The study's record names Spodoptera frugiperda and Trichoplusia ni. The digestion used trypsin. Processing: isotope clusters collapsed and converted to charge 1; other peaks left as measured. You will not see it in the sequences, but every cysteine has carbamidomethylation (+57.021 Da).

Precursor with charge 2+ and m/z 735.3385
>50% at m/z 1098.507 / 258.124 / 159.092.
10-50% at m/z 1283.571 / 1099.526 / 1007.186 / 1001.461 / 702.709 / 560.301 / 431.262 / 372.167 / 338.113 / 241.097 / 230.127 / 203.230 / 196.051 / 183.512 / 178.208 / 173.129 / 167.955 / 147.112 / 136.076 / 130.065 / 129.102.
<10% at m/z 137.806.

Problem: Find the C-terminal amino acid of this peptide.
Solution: Lysine, i.e. K.

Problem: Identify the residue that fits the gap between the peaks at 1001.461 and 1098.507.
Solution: Gap 97.046: proline (P), residue mass 97.053.

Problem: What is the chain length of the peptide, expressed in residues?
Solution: It contains 12 residues.

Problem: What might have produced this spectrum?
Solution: WANPDYYEANVK (prob. 99%)

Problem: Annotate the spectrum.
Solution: 147.112 -> y1; 431.262 -> y4; 560.301 -> y5; 1001.461 -> y8; 1098.507 -> y9; 1283.571 -> y11; 258.124 -> b2; 372.167 -> b3; 129.102 -> y1-18; 230.127 -> a2; 136.076 -> imm Y; 159.092 -> imm W